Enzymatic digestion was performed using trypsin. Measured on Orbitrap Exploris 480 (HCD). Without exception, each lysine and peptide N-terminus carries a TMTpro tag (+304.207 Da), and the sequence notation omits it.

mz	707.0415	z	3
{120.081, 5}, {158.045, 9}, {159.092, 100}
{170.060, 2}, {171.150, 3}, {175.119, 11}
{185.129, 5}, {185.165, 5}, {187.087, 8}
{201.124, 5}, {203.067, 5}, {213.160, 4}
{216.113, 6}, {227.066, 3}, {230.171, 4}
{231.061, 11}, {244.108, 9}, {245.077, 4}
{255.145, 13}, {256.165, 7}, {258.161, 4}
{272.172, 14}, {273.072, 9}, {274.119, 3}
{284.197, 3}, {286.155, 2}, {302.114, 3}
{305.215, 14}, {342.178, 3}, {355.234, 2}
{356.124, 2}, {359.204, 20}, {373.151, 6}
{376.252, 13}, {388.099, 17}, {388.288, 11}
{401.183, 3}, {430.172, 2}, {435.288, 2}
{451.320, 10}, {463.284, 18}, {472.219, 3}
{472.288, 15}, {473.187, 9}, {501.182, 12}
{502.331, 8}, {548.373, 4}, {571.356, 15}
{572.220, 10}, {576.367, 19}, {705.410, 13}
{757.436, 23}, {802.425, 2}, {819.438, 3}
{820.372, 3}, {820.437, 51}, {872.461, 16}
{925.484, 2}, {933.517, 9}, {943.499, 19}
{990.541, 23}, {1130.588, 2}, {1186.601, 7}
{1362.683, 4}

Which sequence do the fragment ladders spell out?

Precursor m/z = 707.0415, charge = 3+, neutral mass = 2118.103 Da.

y series read C-terminus first; origin at water plus a proton (19.018):
y1 175.119: +156.101 = R
y2 272.172: +97.053 = P
y3 359.204: +87.032 = S
y4 472.288: +113.084 = L/I
y5 571.356: +99.068 = V
y6 757.436: +186.080 = W
y7 872.461: +115.025 = D
y8 943.499: +71.038 = A
y10 1186.601: +243.102 = a gap that fits D + Q, or E + N, or G + W (order open)
Between the last y ion and the whole peptide (MH+): 932.51 = a stretch that the mass alone does not identify

b ions in order from the N-terminus, measured from a proton (1.007):
b1 376.252: +375.245 = A with the terminal +304.21
b2 463.284: +87.032 = S
b3 576.367: +113.083 = L/I
b4 705.410: +129.043 = E
b5 820.437: +115.027 = D
b6 933.517: +113.080 = L/I
b7 990.541: +57.024 = G
b(n) 1362.683: +372.142 = possibly W + W

The complement of y 943.499 lies 186.08 from b 990.541: W

Peptide: ASLEDLGWADWVLSPR | calculated mass: 2118.107 Da. These steps cannot tell L from I.

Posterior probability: 0.99
Fragment ions: 175.119 y1; 272.172 y2; 359.204 y3; 472.288 y4; 571.356 y5; 757.436 y6; 872.461 y7; 943.499 y8; 1186.601 y10; 376.252 b1; 463.284 b2; 576.367 b3; 705.410 b4; 820.437 b5; 933.517 b6; 990.541 b7; 1362.683 b10; 255.145 y2-NH3; 342.178 y3-NH3; 925.484 y8-H2O; 802.425 b5-H2O; 435.288 a2; 548.373 a3; 185.165 int VL-CO; 201.124 int SL; 213.160 int VL; 216.113 int GW-CO; 227.066 int ED-H2O; 244.108 int GW; 245.077 int ED; 258.161 int WV-CO; 274.119 int DW-CO; 286.155 int WV; 302.114 int DW; 373.151 int WAD; 401.183 int DWV; 430.172 int GWAD; 472.219 int DLGW; 159.092 immonium W; 305.215 cleaved tag